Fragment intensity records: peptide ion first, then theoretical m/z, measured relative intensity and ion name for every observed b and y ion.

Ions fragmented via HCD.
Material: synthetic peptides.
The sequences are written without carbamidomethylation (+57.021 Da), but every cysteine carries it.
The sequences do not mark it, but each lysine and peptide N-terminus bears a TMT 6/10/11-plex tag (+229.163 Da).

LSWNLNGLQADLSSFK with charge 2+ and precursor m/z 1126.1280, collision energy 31
(343.2543,65) b1
(376.2757,69) y1
(430.2863,46) b2
(523.3442,30) y2
(610.3762,43) y3
(616.3656,37) b3
(697.4082,53) y4
(730.4086,58) b4
(810.4922,100) y5
(843.4926,52) b5
(925.5192,31) y6
(957.5355,44) b6
(996.5563,29) y7
(1014.5570,18) b7
(1124.6149,33) y8
(1237.6990,13) y9
(1255.6996,13) b9
(1294.7205,33) y10
(1326.7367,9) b10
(1408.7633,22) y11
(1441.7637,24) b11

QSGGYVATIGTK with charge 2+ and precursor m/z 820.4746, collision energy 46
(358.2288,100) b1
(376.2757,62) y1
(445.2608,37) b2
(477.3234,21) y2
(502.2823,33) b3
(534.3448,49) y3
(559.3038,87) b4
(647.4290,12) y4
(722.3671,85) b5
(748.4766,9) y5
(819.5137,6) y6
(821.4355,38) b6
(892.4726,22) b7
(993.5203,8) b8

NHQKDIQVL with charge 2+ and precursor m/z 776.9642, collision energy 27
(344.2131,8) b1
(359.2289,1) y3
(472.3130,1) y4
(481.2720,6) b2
(483.7979,8) b4++
(541.3113,72) b5++
(597.8534,29) b6++
(605.3613,4) y8++
(609.3306,4) b3
(661.8827,82) b7++
(711.4169,100) b8++
(944.5978,3) y6
(1072.6564,2) y7
(1081.6155,2) b5
(1194.6996,2) b6
(1209.7153,3) y8

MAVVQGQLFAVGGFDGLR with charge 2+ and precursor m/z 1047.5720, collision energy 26
(345.2245,100) y3
(361.2107,25) b1
(432.2478,31) b2
(531.3162,72) b3
(630.3846,45) b4
(721.3628,31) y7
(758.4432,37) b5
(815.4647,11) b6
(820.4312,15) y8
(891.4683,27) y9
(943.5233,16) b7
(1056.6073,17) b8
(1203.6758,18) b9
(1336.7008,26) y13
(1373.7812,18) b11
(1464.7594,18) y14
(1563.8278,18) y15
(1749.9196,15) b15

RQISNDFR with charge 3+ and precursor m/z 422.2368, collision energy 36
(175.1190,33) y1
(193.6393,8) b1++
(257.6686,6) b2++
(314.2106,2) b3++
(322.1874,100) y2
(357.7266,5) b4++
(386.2713,10) b1
(414.7481,17) b5++
(437.2143,4) y3
(472.2616,77) b6++
(514.3299,1) b2
(545.7958,3) b7++
(551.2573,7) y4
(638.2892,18) y5
(751.3734,4) y6
(828.4889,2) b5
(879.4319,2) y7
(943.5159,2) b6

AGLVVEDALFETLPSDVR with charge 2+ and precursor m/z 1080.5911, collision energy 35
(175.1190,16) y1
(274.1874,100) y2
(301.2073,16) b1
(358.2288,19) b2
(389.2143,2) y3
(471.3128,43) b3
(570.3813,41) b4
(573.2991,18) y5
(669.4497,19) b5
(686.3832,6) y6
(787.4308,14) y7
(798.4922,13) b6
(913.5192,37) b7
(916.4734,6) y8
(984.5563,22) b8
(1063.5419,9) y9
(1097.6404,22) b9
(1176.6259,6) y10
(1244.7089,9) b10
(1247.6631,34) y11
(1362.6899,12) y12
(1373.7513,11) b11
(1474.7991,8) b12
(1491.7325,14) y13
(1587.8832,4) b13
(1590.8010,19) y14
(1689.8694,12) y15
(1802.9535,2) y16
(1859.9750,8) y17
(1886.9949,6) b16
(1986.0632,2) b17